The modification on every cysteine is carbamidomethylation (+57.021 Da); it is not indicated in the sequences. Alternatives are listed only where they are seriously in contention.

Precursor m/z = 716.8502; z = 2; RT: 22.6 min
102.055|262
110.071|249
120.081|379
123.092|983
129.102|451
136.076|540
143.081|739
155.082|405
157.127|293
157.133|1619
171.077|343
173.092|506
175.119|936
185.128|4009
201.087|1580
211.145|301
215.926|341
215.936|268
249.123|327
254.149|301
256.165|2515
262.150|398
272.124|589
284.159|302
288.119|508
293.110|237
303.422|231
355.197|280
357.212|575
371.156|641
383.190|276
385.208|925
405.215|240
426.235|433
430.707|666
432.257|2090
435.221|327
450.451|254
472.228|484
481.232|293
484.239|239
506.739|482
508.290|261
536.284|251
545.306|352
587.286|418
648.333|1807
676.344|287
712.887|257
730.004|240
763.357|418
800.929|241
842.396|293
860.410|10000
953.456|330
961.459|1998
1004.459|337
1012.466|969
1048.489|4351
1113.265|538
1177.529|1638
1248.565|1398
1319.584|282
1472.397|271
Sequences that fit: {"LAAESTPDTN[Deamidated]GISR": 0.98}
Modifications: deamidation on N10
Formula: C58H97N17O25
Calculated monoisotopic mass: 1431.6842 Da
Bonds covered: 10 of 13
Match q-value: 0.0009
Protein: ESX-3 secretion system protein EccA3 (eccA3, P9WPI3)
Residues: 550-563
Organism: Mycobacterium tuberculosis
Observed mass: 1431.686 Da
Residues the ladder does not order: L1-A2, T9-N10, G11-I12
Labelled peaks: 102.055: E immonium, 143.081: internal AA, 157.133: a2+, 173.092: internal AE-CO, 175.119: y1+, 185.128: b2+, 201.087: internal AE, 256.165: b3+, 262.150: y2+, 272.124: internal AAE, 288.119: internal AES, 357.212: a4+, 385.208: b4+, 430.707: y8++, 432.257: y4+, 472.228: y9-H2O++, 481.232: y9++, 648.333: y6+, 763.357: y7+, 842.396: y8-H2O+, 860.410: y8+, 961.459: y9+, 1048.489: y10+, 1177.529: y11+, 1248.565: y12+

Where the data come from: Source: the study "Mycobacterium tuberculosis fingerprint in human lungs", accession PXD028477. The study covers Homo sapiens and Mycobacterium tuberculosis H37Rv. EBC lyophilised; 35 µg protein in 5% SDS, TCEP/chloroacetamide, S-Trap trypsin digestion; nanoLC C18 50 cm, 60 min gradient, Q Exactive HF-X DDA top12 HCD; Mascot search against human and M. tuberculosis H37Rv. The sample: material: exhaled breath condensate; extract: total protein, trypsin digest. Digested with trypsin. Recorded on Q Exactive HF-X.